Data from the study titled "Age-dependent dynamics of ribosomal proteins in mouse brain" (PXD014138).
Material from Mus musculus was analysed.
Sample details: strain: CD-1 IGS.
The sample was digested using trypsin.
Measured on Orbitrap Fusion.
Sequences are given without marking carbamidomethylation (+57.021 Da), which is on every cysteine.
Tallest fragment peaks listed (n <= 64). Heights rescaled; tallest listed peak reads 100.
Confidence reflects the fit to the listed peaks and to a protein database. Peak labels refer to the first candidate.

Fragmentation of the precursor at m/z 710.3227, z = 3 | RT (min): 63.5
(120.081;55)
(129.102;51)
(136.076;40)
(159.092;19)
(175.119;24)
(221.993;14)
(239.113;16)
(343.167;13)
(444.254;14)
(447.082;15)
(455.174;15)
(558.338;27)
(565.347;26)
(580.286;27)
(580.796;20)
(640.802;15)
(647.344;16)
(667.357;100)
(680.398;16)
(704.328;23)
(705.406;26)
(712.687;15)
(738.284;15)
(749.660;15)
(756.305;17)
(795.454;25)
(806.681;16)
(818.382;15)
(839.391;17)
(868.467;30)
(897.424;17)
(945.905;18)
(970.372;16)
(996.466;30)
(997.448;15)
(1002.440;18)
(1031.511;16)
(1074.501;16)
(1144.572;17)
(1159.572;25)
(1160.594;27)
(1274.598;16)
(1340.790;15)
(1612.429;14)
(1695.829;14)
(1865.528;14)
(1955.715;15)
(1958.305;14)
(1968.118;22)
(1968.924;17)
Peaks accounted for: {"175.119": "y1", "667.357": "y5", "795.454": "y6", "1159.572": "y9", "580.286": "y9^2", "1274.598": "y10", "996.466": "y16^2", "239.113": "b2", "756.305": "b6", "970.372": "b8", "738.284": "b6-H2O", "704.328": "p-H2O^3", "120.081": "imm F", "159.092": "imm W"}
Call: HTSEDWVDCGFKPTFFR (prob. 0.99)
Modifications: only the fixed ones; Elemental formula: C97H133N25O28S; Monoisotopic mass: 2127.9473 Da; Intensity explained: 37%; Cleavages seen: 8 of 16; Source protein: Glycerol-3-phosphate acyltransferase 1, mitochondrial (Gpam, Q61586); Protein's organism: Mus musculus; Measured neutral mass: 2127.946 Da; Stretches of unproven order: S3-W6, C9-F11, P13-F16